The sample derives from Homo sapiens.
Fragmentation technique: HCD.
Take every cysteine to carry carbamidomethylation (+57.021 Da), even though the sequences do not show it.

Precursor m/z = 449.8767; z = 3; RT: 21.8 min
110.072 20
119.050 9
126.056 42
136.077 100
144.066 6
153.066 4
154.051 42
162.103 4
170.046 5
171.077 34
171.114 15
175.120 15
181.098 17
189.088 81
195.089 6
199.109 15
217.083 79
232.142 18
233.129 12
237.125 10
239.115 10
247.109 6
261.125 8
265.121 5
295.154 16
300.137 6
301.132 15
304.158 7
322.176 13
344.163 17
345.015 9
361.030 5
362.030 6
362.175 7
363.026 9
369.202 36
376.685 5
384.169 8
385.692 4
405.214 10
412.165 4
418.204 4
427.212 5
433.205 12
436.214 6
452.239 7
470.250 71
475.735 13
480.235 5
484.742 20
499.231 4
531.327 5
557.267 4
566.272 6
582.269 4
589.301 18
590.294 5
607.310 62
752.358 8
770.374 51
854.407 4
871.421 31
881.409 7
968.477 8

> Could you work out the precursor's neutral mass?
With 1.00728 as the proton mass, (m/z − 1.00728) × 3 = 1346.608 Da.

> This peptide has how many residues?
Number of residues: 11.

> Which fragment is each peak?
imm(Y) (136.077) | a2 (189.088) | b2 (217.083) | y4 (470.250) | y5 (607.310) | y6 (770.374) | y3 (369.202) | y7 (871.421) | imm(H) (110.072) | y8++ (484.742) | y5-H2O (589.301) | y2 (232.142) | internal-YPT-H2O (344.163) | internal-PT-H2O (181.098) | y5-H2O++ (295.154) | internal-YH (301.132) | internal-PT (199.109) | y1 (175.120) | internal-PT-CO (171.114) | y8-H2O++ (475.735) | internal-YP-CO (233.129) | internal-TY-CO (237.125) | internal-HT (239.115) | y6-H2O (752.358) | internal-YP (261.125) | y8 (968.477) | y5++ (304.158) | y4-H2O (452.239) | internal-YPT (362.175) | y9++ (566.272) | internal-TY-H2O (247.109) | y7++ (436.214) | internal-HG (195.089) | y6-H2O++ (376.685) | y7-H2O++ (427.212) | internal-TY (265.121) | y6++ (385.692) | y9-H2O++ (557.267) | internal-PTYH (499.231)

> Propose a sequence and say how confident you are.
1. SEYPTYHTHGR (prob. 0.99)

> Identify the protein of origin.
Mucin-1 (MUC1, P15941), residues 1207 to 1217.

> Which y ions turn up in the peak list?
y1, y2, y3, y4, y5, y6, y7, y8 and y9.

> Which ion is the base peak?
The ion imm(Y) gives the peak at m/z 136.077; it corresponds to the immonium ion of tyrosine.